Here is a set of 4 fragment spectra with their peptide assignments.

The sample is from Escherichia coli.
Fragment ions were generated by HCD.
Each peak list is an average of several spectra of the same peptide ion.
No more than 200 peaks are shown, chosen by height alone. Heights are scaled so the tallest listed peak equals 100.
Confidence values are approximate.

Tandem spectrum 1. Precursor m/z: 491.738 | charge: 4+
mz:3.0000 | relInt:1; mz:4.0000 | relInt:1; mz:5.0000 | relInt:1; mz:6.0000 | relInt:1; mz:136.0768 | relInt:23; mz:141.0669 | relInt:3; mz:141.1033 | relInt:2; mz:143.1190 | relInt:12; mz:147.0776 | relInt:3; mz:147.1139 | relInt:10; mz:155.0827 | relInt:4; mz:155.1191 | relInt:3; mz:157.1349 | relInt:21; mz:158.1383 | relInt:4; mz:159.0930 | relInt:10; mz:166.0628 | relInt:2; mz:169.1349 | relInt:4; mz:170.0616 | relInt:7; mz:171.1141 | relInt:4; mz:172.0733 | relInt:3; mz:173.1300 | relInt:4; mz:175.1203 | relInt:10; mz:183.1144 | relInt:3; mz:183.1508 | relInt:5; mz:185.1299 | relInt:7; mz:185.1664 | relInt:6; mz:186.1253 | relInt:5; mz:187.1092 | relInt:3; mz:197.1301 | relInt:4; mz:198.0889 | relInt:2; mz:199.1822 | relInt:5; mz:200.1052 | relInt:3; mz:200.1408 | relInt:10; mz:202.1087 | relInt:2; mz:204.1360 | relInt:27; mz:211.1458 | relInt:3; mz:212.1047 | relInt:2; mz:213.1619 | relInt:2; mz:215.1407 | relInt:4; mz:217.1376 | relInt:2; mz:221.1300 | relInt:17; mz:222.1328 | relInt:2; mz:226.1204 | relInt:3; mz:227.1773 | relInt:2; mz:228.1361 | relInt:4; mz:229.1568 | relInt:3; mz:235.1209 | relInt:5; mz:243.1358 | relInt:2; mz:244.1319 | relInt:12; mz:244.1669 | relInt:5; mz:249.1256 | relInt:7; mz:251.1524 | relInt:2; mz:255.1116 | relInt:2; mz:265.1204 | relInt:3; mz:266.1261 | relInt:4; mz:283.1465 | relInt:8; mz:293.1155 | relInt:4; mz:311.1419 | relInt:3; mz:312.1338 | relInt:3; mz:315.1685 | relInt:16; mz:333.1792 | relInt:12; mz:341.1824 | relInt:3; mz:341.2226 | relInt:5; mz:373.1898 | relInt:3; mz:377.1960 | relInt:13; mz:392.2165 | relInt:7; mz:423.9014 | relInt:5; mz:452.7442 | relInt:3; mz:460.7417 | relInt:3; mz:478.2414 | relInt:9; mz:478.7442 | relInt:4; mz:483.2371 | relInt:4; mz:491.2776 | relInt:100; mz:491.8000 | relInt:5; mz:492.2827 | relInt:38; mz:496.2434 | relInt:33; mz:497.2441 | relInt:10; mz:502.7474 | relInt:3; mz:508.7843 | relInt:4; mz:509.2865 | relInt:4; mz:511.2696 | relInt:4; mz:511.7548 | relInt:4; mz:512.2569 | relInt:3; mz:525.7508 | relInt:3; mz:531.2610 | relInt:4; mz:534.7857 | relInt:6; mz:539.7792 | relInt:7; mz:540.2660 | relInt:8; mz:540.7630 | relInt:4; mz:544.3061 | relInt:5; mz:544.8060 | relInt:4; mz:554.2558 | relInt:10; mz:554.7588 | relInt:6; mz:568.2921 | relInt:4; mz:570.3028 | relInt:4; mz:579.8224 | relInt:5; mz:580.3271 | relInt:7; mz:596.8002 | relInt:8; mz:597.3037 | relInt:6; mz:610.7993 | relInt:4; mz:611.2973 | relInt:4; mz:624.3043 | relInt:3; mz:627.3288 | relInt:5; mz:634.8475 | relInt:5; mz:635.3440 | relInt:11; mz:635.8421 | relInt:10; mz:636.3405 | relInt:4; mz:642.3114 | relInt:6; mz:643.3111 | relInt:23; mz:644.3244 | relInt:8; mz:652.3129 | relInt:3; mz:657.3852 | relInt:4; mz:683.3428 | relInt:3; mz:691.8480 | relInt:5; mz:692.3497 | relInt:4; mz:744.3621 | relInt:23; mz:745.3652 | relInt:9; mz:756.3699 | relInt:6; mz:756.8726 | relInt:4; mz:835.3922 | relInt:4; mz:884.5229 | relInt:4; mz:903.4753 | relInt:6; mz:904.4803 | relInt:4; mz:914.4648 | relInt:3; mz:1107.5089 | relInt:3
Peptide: GGGTGPHKDGWGITFYEGK (confidence 99%)
Molecular formula: C89H126N24O27; Source protein: Putative glutamine amidotransferase YafJ (yafJ, Q47147)
Ions assigned:
- 136.0768: imm(Y)
- 147.1139: y(1)
- 159.0930: imm(W)
- 172.0733: b(3)
- 186.1253: y(2)-H2O
- 187.1092: y(2)-NH3
- 204.1360: y(2)
- 255.1116: b(4)-H2O
- 312.1338: b(5)-H2O
- 315.1685: y(3)-H2O
- 333.1792: y(3)
- 478.2414: internal-PHKD
- 496.2434: y(4)
- 497.2441: y(4) isotope
- 525.7508: b(11)++
- 554.2558: b(12)++
- 554.7588: b(12)++ isotope
- 610.7993: b(13)++
- 611.2973: b(13)++ isotope
- 643.3111: y(5)
- 644.3244: y(5) isotope
- 652.3129: b(14)-H2O++
- 691.8480: y(12)-H2O++
- 692.3497: y(12)-H2O++ isotope
- 744.3621: y(6)
- 745.3652: y(6) isotope
- 914.4648: y(8)
- 1107.5089: b(12)

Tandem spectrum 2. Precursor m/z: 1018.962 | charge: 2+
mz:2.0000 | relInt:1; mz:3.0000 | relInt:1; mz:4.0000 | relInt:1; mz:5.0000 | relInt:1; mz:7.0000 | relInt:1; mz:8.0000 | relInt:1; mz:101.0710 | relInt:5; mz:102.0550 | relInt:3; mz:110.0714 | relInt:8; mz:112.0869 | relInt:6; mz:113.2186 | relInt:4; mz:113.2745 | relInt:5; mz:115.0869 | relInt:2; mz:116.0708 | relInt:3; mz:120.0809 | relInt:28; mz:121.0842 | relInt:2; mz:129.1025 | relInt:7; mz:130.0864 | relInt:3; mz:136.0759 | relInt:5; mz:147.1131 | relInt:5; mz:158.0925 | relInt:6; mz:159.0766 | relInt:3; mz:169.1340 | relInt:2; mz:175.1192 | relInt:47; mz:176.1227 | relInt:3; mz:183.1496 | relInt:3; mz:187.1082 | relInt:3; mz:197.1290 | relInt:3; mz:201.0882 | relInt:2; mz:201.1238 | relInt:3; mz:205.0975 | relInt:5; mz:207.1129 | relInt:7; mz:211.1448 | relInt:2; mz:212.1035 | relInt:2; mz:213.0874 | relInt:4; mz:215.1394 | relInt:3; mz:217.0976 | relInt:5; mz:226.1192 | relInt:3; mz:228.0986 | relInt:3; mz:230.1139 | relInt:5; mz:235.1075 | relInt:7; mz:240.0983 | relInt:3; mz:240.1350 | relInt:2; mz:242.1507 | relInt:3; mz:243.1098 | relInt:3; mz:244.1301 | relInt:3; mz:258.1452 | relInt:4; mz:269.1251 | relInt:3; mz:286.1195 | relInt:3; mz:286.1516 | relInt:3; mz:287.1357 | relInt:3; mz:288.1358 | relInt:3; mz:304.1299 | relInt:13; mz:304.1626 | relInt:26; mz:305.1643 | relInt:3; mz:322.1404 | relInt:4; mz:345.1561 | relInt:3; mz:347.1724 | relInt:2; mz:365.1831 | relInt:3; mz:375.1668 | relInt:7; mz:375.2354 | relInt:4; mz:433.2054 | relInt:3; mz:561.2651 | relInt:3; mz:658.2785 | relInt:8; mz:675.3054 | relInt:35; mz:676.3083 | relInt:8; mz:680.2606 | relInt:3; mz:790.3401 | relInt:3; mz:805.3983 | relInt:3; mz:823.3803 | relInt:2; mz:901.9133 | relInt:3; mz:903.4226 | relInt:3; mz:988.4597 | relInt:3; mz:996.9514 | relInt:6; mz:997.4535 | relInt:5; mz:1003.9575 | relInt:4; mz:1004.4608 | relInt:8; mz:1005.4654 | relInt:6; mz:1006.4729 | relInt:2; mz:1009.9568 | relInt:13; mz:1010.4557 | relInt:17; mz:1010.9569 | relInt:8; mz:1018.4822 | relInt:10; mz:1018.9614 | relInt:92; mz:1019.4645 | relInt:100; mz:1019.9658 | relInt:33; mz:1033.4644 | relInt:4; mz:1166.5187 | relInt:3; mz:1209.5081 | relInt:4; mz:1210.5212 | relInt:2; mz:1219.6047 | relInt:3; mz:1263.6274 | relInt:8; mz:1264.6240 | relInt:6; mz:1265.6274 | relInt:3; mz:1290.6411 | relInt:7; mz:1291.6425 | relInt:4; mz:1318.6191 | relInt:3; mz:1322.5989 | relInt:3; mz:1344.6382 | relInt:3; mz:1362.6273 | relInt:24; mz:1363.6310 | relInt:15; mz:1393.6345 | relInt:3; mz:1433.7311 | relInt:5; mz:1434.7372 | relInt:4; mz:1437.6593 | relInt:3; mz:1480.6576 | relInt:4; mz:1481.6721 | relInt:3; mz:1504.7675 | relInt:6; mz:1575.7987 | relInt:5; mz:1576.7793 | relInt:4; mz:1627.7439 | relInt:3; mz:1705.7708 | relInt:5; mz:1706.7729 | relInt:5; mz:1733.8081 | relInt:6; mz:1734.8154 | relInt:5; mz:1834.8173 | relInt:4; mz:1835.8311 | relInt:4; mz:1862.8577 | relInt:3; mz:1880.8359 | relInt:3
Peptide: FSSAFSALAETLDNQEER plus a sodium ion in place of a proton (+21.982 Da), site not determined (confidence 99%)
Source protein: Chain length determinant protein (wzzB, P76372)
Ions assigned:
- 101.0710: imm(Q)
- 102.0550: imm(E)
- 112.0869: imm(R-NH3)
- 120.0809: imm(F)
- 121.0842: imm(F) isotope
- 158.0925: y(1)-NH3
- 159.0766: internal-SA
- 175.1192: y(1)
- 176.1227: y(1) isotope
- 197.1290: internal-TL-H2O
- 207.1129: a(2)
- 215.1394: internal-TL
- 217.0976: b(2)-H2O
- 235.1075: b(2)
- 243.1098: internal-NQ
- 286.1516: y(2)-H2O
- 287.1357: y(2)-NH3
- 304.1299: b(3)-H2O
- 304.1626: y(2)
- 305.1643: y(2) isotope
- 322.1404: b(3)
- 375.1668: b(4)-H2O
- 433.2054: y(3)
- 561.2651: y(4)
- 658.2785: y(5)-NH3
- 675.3054: y(5)
- 676.3083: y(5) isotope
- 790.3401: y(6)
- 901.9133: y(16)++
- 903.4226: y(7)
- 1004.4608: y(8)
- 1005.4654: a(10)
- 1006.4729: a(10) isotope
- 1009.9568: prec-H2O++
- 1010.4557: prec-H2O++ isotope
- 1010.9569: prec-H2O++ 2nd isotope
- 1018.9614: prec++
- 1019.4645: prec++ isotope
- 1019.9658: prec++ 2nd isotope
- 1033.4644: b(10)
- 1209.5081: y(10)-NH3
- 1210.5212: y(10)-NH3 isotope
- 1322.5989: y(11)-NH3
- 1362.6273: b(13)
- 1363.6310: b(13) isotope
- 1393.6345: y(12)-NH3
- 1480.6576: y(13)-NH3
- 1481.6721: y(13)-NH3 isotope
- 1627.7439: y(14)-NH3

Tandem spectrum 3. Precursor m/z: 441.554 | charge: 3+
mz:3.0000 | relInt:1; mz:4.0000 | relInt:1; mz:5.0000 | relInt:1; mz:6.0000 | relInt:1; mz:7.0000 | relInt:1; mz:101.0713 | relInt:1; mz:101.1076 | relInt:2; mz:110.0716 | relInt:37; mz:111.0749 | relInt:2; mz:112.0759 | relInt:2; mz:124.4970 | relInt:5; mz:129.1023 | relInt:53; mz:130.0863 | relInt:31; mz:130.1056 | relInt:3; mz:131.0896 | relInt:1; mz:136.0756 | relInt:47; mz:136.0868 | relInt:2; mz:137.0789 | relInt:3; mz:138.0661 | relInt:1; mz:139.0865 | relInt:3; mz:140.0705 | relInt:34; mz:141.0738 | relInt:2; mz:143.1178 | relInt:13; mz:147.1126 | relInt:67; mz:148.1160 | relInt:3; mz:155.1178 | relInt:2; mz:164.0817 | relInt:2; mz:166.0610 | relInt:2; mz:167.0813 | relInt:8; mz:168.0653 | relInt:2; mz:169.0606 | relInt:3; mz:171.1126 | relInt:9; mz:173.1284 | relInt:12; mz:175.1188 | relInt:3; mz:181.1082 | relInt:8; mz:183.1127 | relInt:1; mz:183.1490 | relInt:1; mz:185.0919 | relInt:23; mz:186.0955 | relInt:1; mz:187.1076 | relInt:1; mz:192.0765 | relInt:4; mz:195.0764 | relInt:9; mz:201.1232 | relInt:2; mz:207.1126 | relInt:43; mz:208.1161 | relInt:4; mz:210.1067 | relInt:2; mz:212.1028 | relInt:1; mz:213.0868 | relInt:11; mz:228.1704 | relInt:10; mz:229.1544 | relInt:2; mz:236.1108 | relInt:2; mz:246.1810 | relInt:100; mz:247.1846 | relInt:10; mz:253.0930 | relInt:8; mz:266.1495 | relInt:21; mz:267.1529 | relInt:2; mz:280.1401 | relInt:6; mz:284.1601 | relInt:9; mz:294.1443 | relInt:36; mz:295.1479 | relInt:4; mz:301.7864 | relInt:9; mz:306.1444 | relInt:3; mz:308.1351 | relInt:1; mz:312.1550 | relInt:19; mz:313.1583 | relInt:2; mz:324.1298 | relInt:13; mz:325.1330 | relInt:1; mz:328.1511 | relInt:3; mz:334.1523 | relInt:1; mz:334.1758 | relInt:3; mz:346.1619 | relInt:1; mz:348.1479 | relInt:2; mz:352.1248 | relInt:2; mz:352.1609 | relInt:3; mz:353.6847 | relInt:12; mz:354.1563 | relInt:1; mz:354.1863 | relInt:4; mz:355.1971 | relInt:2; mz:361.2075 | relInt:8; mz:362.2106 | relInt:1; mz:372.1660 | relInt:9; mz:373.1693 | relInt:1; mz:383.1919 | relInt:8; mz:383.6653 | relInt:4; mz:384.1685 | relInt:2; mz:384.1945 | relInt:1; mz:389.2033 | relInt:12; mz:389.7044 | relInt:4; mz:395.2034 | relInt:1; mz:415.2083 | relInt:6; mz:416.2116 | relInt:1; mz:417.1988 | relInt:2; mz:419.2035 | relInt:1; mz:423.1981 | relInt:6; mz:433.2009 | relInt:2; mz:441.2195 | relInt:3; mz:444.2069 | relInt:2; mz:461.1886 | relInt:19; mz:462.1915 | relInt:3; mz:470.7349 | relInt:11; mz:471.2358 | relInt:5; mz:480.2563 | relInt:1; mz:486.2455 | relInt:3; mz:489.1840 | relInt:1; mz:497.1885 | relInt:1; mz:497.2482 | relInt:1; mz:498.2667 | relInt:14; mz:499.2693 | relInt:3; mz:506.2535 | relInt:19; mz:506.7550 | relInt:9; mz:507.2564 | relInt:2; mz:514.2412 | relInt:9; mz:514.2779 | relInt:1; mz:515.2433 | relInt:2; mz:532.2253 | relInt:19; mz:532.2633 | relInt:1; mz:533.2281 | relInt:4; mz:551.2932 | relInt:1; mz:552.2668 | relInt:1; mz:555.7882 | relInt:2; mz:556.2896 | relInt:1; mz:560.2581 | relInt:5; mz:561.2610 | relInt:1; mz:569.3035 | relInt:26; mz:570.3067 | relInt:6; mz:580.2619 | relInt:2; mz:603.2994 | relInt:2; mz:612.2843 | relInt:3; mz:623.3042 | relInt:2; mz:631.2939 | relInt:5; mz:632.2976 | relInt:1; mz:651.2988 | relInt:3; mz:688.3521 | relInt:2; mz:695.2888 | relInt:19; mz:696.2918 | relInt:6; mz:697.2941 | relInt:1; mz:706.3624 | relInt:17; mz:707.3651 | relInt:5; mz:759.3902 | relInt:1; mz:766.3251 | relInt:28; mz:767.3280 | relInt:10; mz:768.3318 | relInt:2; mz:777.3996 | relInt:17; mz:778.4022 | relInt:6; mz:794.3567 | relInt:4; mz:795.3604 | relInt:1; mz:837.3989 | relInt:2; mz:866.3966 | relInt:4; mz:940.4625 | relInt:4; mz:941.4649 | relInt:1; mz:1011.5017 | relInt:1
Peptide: E[Glu->pyro-Glu]TVAYAHAHDVK (confidence 99%)
Molecular formula: C59H87N17O18; Source protein: 3-dehydroquinate dehydratase (aroD, P05194)
Ions assigned:
- 101.1076: imm(K)
- 110.0716: imm(H)
- 111.0749: imm(H) isotope
- 129.1023: y(1)-H2O
- 130.0863: y(1)-NH3
- 130.1056: y(1)-H2O isotope
- 131.0896: y(1)-NH3 isotope
- 136.0756: imm(Y)
- 137.0789: imm(Y) isotope
- 143.1178: internal-VA-CO
- 147.1126: y(1)
- 148.1160: y(1) isotope
- 171.1126: internal-VA
- 173.1284: internal-TV-CO
- 181.1082: y(3)++
- 183.1127: internal-TV-H2O
- 185.0919: a(2)
- 186.0955: a(2) isotope
- 195.0764: b(2)-H2O
- 201.1232: internal-TV
- 213.0868: b(2)
- 228.1704: y(2)-H2O
- 229.1544: y(2)-NH3
- 246.1810: y(2)
- 247.1846: y(2) isotope
- 253.0930: internal-HD
- 280.1401: internal-AHA
- 284.1601: a(3)
- 294.1443: b(3)-H2O
- 295.1479: b(3)-H2O isotope
- 306.1444: internal-AYA
- 312.1550: b(3)
- 313.1583: b(3) isotope
- 324.1298: internal-AHD
- 325.1330: internal-AHD isotope
- 334.1758: internal-VAY
- 346.1619: internal-HAH
- 352.1609: internal-HDV
- 353.6847: y(6)++
- 354.1863: y(6)++ isotope
- 355.1971: a(4)
- 361.2075: y(3)
- 362.2106: y(3) isotope
- 372.1660: internal-YAH
- 373.1693: internal-YAH isotope
- 383.1919: b(4)
- 384.1945: b(4) isotope
- 389.2033: y(7)++
- 389.7044: y(7)++ isotope
- 417.1988: internal-AHAH
- 423.1981: internal-AHDV
- 461.1886: internal-HAHD
- 462.1915: internal-HAHD isotope
- 470.7349: y(8)++
- 471.2358: y(8)++ isotope
- 480.2563: y(4)-H2O
- 497.2482: y(9)-H2O++
- 498.2667: y(4)
- 499.2693: y(4) isotope
- 506.2535: y(9)++
- 506.7550: y(9)++ isotope
- 507.2564: y(9)++ 2nd isotope
- 551.2932: y(5)-H2O
- 555.7882: y(10)++
- 556.2896: y(10)++ isotope
- 569.3035: y(5)
- 570.3067: y(5) isotope
- 688.3521: y(6)-H2O
- 706.3624: y(6)
- 707.3651: y(6) isotope
- 759.3902: y(7)-H2O
- 777.3996: y(7)
- 778.4022: y(7) isotope
- 940.4625: y(8)
- 941.4649: y(8) isotope
- 1011.5017: y(9)

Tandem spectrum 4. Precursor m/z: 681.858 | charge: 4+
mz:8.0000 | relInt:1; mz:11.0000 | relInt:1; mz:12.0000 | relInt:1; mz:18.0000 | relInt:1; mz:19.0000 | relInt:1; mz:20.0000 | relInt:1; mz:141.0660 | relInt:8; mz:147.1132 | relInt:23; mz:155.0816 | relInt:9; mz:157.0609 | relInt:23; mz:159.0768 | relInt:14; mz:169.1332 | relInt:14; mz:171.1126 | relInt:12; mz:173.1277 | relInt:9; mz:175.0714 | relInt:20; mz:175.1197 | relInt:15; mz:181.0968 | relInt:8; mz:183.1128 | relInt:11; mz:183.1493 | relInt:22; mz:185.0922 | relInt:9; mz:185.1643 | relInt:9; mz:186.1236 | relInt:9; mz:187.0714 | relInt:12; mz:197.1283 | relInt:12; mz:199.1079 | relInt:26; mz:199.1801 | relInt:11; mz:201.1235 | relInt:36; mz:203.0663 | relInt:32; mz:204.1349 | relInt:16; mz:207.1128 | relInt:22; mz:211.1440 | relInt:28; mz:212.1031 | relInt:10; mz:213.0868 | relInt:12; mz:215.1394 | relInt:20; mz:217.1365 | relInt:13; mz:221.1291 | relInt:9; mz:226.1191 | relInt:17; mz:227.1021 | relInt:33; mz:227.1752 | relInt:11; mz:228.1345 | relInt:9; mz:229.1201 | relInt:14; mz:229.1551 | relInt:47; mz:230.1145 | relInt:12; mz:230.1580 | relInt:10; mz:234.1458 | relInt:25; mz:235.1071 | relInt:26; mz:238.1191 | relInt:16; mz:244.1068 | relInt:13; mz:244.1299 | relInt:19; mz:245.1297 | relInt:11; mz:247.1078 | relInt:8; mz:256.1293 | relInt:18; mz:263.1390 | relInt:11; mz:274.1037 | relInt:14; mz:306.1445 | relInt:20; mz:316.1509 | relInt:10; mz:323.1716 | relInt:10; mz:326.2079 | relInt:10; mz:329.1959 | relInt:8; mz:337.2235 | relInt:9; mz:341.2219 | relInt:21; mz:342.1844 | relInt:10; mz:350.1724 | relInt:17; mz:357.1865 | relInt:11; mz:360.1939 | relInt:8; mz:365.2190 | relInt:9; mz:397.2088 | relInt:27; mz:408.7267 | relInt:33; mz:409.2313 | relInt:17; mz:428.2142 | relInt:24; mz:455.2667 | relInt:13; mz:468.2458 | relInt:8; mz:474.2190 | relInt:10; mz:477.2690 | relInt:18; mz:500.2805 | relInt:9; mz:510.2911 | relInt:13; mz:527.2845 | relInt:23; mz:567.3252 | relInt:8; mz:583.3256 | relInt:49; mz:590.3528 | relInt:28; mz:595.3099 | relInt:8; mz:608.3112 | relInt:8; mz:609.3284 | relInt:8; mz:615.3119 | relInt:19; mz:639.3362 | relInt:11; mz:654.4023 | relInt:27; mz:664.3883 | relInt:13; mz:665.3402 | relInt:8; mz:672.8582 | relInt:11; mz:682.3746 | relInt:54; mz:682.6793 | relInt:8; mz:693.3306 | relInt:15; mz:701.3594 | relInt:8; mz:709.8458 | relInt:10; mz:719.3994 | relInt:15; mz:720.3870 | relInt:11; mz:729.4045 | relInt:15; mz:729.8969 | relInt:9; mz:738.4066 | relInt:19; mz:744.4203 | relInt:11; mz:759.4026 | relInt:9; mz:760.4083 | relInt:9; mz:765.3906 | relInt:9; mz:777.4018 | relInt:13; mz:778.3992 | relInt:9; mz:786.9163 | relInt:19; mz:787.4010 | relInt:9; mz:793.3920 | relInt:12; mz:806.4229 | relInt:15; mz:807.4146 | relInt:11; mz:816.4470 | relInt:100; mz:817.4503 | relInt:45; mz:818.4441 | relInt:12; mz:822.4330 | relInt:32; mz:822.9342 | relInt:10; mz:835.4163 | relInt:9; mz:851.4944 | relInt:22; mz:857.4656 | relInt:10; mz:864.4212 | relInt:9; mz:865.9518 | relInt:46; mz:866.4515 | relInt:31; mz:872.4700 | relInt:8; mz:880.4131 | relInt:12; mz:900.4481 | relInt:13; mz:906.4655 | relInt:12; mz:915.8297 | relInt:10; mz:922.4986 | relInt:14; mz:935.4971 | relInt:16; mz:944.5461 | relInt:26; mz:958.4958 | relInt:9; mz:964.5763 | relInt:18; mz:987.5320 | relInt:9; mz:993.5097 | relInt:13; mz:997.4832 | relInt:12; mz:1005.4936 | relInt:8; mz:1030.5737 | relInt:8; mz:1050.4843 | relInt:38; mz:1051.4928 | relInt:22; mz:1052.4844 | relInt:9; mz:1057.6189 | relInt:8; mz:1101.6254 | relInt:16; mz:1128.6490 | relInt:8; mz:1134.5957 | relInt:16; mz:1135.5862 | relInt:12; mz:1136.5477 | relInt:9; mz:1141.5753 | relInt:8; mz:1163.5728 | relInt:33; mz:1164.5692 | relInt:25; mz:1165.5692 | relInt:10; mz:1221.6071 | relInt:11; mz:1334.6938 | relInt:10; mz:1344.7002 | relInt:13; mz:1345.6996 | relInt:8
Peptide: GEANAHLIEDIPTGIYTIPEISSVGK (confidence 90%)
Molecular formula: C121H194N30O41
Ions assigned:
- 147.1132: y(1)
- 159.0768: a(2)
- 186.1236: y(2)-H2O
- 187.0714: b(2)
- 204.1349: y(2)
- 226.1191: internal-SVG-H2O
- 230.1145: a(3)
- 238.1191: internal-PTG-H2O
- 244.1299: internal-SVG
- 256.1293: internal-PTG
- 408.7267: y(8)++
- 409.2313: y(8)++ isotope
- 477.2690: y(5)
- 590.3528: y(6)
- 665.3402: a(7)
- 693.3306: b(7)
- 709.8458: b(14)++
- 719.3994: y(7)
- 806.4229: b(8)
- 807.4146: b(8) isotope
- 816.4470: y(8)
- 817.4503: y(8) isotope
- 818.4441: y(8) 2nd isotope
- 1030.5737: y(10)
- 1050.4843: b(10)
- 1051.4928: b(10) isotope
- 1052.4844: b(10) 2nd isotope
- 1135.5862: a(11)
- 1163.5728: b(11)
- 1164.5692: b(11) isotope
- 1165.5692: b(11) 2nd isotope